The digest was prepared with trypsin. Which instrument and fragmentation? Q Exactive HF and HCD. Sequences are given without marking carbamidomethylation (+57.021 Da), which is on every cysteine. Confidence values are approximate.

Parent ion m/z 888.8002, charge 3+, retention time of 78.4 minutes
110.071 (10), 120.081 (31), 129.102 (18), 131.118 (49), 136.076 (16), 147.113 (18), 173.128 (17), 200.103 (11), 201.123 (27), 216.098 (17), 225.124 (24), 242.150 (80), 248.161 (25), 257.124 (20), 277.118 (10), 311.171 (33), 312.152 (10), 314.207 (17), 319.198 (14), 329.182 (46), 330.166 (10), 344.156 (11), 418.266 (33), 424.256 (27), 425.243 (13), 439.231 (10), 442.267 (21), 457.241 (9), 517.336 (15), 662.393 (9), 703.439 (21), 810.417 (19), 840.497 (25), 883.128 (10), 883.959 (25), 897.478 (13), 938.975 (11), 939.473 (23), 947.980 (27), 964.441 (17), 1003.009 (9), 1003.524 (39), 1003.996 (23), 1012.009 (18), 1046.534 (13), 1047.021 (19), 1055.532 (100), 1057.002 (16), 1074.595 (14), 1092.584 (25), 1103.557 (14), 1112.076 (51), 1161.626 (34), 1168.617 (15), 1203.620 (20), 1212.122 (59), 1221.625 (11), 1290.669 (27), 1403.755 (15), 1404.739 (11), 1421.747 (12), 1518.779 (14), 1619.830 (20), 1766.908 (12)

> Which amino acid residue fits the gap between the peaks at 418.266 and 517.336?
The peaks are 99.070 apart, matching valine (V) with residue mass 99.068.

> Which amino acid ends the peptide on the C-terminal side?
The residue is lysine (K).

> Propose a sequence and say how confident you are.
* LQSLLSQQFTDLESAYHSVVGLTK, 0.99

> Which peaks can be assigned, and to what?
110.071 imm(H) | 120.081 imm(F) | 129.102 y1-H2O | 136.076 imm(Y) | 147.113 y1 | 201.123 y4-NH3(2+) | 216.098 internal-QS | 225.124 b2-NH3 | 242.150 b2 | 248.161 y2 | 257.124 internal-QQ | 311.171 b3-H2O | 312.152 b3-NH3 | 314.207 internal-SLL | 329.182 b3 | 330.166 internal-TDL | 344.156 internal-SQQ | 418.266 y4 | 424.256 b4-H2O | 425.243 b4-NH3 | 442.267 b4 | 457.241 internal-LSQQ | 517.336 y5 | 703.439 y7 | 810.417 y15(2+) | 840.497 y8 | 883.128 p-NH3(3+) | 883.959 y16(2+) | 938.975 y17-H2O(2+) | 939.473 y17-NH3(2+) | 947.980 y17(2+) | 1003.009 y18-H2O(2+) | 1012.009 y18(2+) | 1046.534 y19-H2O(2+) | 1047.021 y19-NH3(2+) | 1055.532 y19(2+) | 1074.595 y10 | 1103.557 y20-NH3(2+) | 1112.076 y20(2+) | 1161.626 y11 | 1168.617 y21(2+) | 1203.620 y22-NH3(2+) | 1212.122 y22(2+) | 1290.669 y12 | 1403.755 y13 | 1518.779 y14 | 1619.830 y15 | 1766.908 y16

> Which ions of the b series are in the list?
b2, b3 and b4.

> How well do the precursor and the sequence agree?
Theoretical m/z 888.8008; mass error -0.7 ppm.